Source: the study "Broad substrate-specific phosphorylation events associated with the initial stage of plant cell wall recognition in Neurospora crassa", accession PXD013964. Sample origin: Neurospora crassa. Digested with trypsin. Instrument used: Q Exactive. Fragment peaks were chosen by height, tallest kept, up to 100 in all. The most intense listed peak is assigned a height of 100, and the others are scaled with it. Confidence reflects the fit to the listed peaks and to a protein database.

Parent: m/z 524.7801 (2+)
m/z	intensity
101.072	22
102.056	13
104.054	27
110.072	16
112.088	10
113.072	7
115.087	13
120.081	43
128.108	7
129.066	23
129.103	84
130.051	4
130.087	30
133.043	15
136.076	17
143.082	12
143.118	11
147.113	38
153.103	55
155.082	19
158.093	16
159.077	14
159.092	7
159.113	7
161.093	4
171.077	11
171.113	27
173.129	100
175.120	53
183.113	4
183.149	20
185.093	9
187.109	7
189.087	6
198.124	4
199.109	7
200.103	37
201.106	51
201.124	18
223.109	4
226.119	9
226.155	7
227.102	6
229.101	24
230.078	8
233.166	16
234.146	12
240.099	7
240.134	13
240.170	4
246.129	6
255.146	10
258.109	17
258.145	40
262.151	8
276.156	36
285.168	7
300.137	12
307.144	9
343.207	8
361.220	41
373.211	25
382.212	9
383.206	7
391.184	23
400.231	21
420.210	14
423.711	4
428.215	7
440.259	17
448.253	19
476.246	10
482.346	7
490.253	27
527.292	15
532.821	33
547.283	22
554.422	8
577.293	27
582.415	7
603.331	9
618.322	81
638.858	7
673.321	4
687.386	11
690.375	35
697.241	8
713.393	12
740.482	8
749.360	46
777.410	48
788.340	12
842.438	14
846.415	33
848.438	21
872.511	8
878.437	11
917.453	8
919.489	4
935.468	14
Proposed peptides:
1. LGTSSIVDEK, 99%
Molecular formula: C44H77N11O18
Mass error: +0.8 ppm
Backbone bonds with an ion: 9 of 9
Source protein: Glutamate 5-kinase (pro-4, Q7RYM2)
Protein's organism: Neurospora crassa
Residues whose order the peaks leave open: none
Peak identities: 102.056 immonium E | 129.103 y1-H2O | 130.087 y1-NH3 | 143.118 a2 | 147.113 y1 | 153.103 b2-H2O | 171.113 b2 | 258.145 y2-H2O | 276.156 y2 | 391.184 y3 | 428.215 b5-H2O | 490.253 y4 | 603.331 y5 | 690.375 y6 | 777.410 y7 | 878.437 y8 | 917.453 y9-H2O | 935.468 y9